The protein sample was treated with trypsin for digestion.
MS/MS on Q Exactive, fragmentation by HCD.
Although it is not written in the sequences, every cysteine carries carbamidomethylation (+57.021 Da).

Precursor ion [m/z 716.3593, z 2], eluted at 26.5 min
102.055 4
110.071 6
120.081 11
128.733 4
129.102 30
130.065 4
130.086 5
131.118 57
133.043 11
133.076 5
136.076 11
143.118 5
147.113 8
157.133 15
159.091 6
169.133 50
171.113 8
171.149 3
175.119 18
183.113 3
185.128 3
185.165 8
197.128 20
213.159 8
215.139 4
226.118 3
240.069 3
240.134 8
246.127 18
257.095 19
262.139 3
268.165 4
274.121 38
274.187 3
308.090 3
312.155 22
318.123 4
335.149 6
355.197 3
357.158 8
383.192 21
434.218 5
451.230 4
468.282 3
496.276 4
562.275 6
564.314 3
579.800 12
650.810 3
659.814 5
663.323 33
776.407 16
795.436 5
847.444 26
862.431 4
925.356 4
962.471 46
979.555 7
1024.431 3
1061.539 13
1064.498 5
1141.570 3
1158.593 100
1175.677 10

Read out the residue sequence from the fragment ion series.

Taking the precursor at m/z 716.3593 with its charge of 2+, we get a neutral mass of 1430.704 Da.

y series, read from the C-terminus, starting from water plus a proton (19.018):
y1 175.119: +156.101 = R
y2 335.149: +160.030 = C(+57.02)
y3 434.218: +99.069 = V
y4 562.275: +128.057 = Q
y5 663.323: +101.048 = T
y6 776.407: +113.084 = L/I
y7 847.444: +71.037 = A
y8 962.471: +115.027 = D
y9 1061.539: +99.068 = V
y10 1158.593: +97.054 = P
What remains between the final y ion and the whole peptide (MH+)? 273.12 = a gap consistent with C(+57.02) + L/I, or S + W

So far the sequence reads [273.12]PVDALTQVCR, with masses in place of the unread parts. L is written for L/I.

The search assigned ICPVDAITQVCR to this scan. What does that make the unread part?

- IC(+57.02): calculated 273.115, observed 273.12
Total: 1430.701 Da calculated, 1430.704 Da from the precursor.

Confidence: near certain
Peak labels: 133.043 C(cam) immonium, 157.133 int AI-CO, 169.133 int PV-CO, 175.119 y1, 185.128 int AI, 197.128 int PV, 215.139 int IT, 246.127 a2, 274.121 b2, 312.155 int PVD, 318.123 y2-NH3, 335.149 y2, 357.158 int CPV, 383.192 int PVDA, 434.218 y3, 496.276 int PVDAI, 562.275 y4, 579.800 y10^2, 650.810 y11-H2O^2, 659.814 y11^2, 663.323 y5, 776.407 y6, 847.444 y7, 962.471 y8, 1061.539 y9, 1141.570 y10-NH3, 1158.593 y10